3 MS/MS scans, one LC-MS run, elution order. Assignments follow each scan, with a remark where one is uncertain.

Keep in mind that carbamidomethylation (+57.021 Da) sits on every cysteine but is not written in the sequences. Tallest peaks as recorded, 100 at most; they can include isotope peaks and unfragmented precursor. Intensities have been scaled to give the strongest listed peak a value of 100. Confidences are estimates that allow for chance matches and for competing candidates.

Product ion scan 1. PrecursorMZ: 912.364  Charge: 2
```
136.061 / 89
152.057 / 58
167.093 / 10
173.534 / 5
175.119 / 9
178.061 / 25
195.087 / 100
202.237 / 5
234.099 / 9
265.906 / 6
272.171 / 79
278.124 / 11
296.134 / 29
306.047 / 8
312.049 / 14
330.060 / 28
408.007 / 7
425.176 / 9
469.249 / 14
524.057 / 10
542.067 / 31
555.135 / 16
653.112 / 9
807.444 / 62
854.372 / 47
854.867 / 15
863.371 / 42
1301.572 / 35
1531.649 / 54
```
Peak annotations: {"175.12": "y(1)", "272.17": "y(2)", "195.09": "b(2)", "296.13": "b(3)", "425.18": "b(4)", "469.25": "y(4)-H3PO4", "807.44": "y(7)-H3PO4", "1301.57": "y(11)-H3PO4", "1531.65": "y(13)-H3PO4", "278.12": "b(3)-H2O", "167.09": "a(2)", "863.37": "prec-H3PO4^2"}
Matches: {"GHTESCSCPLQQS[Phospho]PR": "99%"}
Molecular formula: C68H111N24O29PS2
Bonds covered: 5 of 14
Organism: Homo sapiens

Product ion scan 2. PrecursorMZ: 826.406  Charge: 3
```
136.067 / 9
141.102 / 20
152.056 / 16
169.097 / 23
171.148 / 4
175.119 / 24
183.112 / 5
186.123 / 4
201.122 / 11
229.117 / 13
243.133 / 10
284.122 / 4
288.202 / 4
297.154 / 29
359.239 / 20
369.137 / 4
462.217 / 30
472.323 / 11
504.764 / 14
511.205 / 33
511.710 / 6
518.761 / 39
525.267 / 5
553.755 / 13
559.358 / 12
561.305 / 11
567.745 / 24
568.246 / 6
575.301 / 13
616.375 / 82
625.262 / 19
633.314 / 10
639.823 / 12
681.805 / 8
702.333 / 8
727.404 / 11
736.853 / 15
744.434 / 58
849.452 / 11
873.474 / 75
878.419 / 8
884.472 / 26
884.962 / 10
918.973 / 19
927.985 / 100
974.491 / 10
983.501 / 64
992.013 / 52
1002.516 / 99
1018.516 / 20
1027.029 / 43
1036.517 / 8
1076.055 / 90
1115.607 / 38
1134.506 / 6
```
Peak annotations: {"175.12": "y(1)", "288.20": "y(2)", "359.24": "y(3)", "472.32": "y(4)", "559.36": "y(5)", "616.38": "y(6)", "744.43": "y(7)", "873.47": "y(8)", "1002.52": "y(9)", "1115.61": "y(10)", "229.12": "b(2)", "525.27": "b(5)", "625.26": "b(11)^2", "681.81": "b(12)^2", "727.40": "y(7)-NH3", "884.47": "y(16)-H3PO4^2", "927.99": "y(17)-H3PO4^2", "992.01": "y(18)-H3PO4^2", "1076.06": "y(20)-H3PO4^2", "201.12": "a(2)", "141.10": "PA-CO internal", "169.10": "PA internal", "243.13": "LE internal", "284.12": "DPA internal", "297.15": "PAQ internal"}
Matches: {"LDPAQSAS[Phospho]RENLLEEQGSIALR": "90%", "LDPAQS[Phospho]ASRENLLEEQGSIALR": "5%"}
Molecular formula: C100H170N31O40P
Bonds covered: 13 of 21
Organism: Homo sapiens

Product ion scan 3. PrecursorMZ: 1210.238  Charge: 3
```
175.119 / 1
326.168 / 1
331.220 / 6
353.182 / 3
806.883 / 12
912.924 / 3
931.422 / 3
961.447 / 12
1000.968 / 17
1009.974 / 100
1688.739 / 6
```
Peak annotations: {"175.12": "y(1)", "331.22": "y(2)", "806.88": "y(14)^2", "912.92": "y(16)^2", "961.45": "y(17)^2", "1009.97": "y(18)^2", "1000.97": "y(18)-H2O^2"}
Matches: {"S[Phospho]ISTVNLSENSSVVIPPPDYLECLSMGAAADRR": "15%", "SIS[Phospho]TVNLSENSSVVIPPPDYLECLSMGAAADRR": "10%", "SISTVNLS[Phospho]ENSSVVIPPPDYLECLSMGAAADRR": "10%", "SISTVNLSENSS[Phospho]VVIPPPDYLECLSMGAAADRR": "10%", "other": "55%"}

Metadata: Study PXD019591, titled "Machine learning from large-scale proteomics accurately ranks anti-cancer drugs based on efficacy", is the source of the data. Sample species: Homo sapiens. Conditions of this sample: material: cancer cell line. Digestion: trypsin. Instrument | Q Exactive Plus.